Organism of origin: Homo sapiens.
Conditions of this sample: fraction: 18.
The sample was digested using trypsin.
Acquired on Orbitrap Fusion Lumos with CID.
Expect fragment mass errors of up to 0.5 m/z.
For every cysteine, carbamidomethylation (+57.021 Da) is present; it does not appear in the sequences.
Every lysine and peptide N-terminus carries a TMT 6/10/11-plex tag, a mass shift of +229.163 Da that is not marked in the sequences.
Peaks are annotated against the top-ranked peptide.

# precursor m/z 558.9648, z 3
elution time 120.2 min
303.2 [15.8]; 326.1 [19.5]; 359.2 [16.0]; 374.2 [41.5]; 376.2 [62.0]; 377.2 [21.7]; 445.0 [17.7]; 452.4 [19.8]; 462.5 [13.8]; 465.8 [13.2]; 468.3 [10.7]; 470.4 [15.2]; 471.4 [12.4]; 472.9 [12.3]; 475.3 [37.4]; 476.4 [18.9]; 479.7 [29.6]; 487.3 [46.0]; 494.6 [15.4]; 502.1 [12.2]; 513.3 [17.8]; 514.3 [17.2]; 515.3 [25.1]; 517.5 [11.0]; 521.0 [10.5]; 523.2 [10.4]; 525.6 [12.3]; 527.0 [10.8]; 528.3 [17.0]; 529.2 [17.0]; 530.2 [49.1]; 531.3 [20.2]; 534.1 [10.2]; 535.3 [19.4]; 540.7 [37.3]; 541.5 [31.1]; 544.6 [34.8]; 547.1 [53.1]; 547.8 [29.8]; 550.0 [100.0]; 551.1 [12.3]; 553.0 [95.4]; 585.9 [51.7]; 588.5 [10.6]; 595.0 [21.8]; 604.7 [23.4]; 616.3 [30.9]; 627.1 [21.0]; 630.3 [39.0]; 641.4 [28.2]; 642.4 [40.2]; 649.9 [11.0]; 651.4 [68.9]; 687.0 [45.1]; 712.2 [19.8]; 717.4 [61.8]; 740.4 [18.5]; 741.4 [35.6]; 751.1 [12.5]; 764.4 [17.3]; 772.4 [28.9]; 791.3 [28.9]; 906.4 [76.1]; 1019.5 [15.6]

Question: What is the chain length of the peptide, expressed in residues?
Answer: 11 residues long.

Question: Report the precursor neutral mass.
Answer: Neutral mass: 1673.873 Da; formula: (m/z − 1.00728) × 3.

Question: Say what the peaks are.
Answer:
ion	m/z
y2 +QR	303.2
y3 +A	374.2
y4 +L	487.3
y6 +TE	717.4
y6++	359.2
y7++ +W	452.4
y10++ +LDQ	630.3
b4	772.4
b5++ +W	479.7
b6++ +T	530.2
b7++ +E	595.0
b8++ +L	651.4
b9++ +A	687.0
b10++ +Q	751.1
b7-H2O++	585.9
b8-H2O++	642.4
y5 or a3	616.3
precursor-H2O+++	553.0

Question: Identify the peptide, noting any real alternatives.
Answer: WLDQWTELAQR
Conf.: high

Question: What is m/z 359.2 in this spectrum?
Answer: The peak at m/z 359.2 is y6++: the last 6 residues (TELAQR), charge 2+.

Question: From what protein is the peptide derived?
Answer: Neurofibromin (NF1, P21359), residues 2225 to 2235.

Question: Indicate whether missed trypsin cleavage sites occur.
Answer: No missed cleavages.